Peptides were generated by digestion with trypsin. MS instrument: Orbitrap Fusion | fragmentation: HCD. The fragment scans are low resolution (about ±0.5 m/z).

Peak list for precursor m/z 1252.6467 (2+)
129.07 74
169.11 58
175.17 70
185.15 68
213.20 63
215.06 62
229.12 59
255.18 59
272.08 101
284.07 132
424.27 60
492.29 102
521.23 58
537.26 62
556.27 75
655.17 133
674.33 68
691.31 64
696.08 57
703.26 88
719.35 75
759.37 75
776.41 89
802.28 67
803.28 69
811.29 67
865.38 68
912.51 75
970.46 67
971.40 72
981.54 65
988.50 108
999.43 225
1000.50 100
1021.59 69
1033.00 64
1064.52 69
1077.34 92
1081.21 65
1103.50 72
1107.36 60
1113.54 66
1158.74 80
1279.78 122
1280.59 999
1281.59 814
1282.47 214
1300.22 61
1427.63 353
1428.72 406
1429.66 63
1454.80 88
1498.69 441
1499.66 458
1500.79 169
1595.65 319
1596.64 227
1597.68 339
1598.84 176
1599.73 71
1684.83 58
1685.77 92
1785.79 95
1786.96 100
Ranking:
1. LVAANSYTSVAFPAISTGVYGYPR | 99%
Mods: none | Calculated monoisotopic mass: 2503.2747 Da | Mass error: +1.6 ppm | Cleavages seen: 16 of 23 | Observed mass: 2503.279 Da
Fragment assignments:
175.17  y1
185.15  a2
213.20  b2
255.18  y2-NH3
272.08  y2
284.07  b3
492.29  y4
556.27  b6
655.17  y5
691.31  a7
719.35  b7
802.28  b8-H2O
803.28  b8-NH3
811.29  y7
912.51  y8
988.50  b10-H2O
999.43  y9
1000.50  y9 iso1
1077.34  b11
1280.59  y12
1281.59  y12 iso1
1427.63  y13
1498.69  y14
1499.66  y14 iso1
1597.68  y15
1598.84  y15 iso1
1684.83  y16
1785.79  y17
1786.96  y17 iso1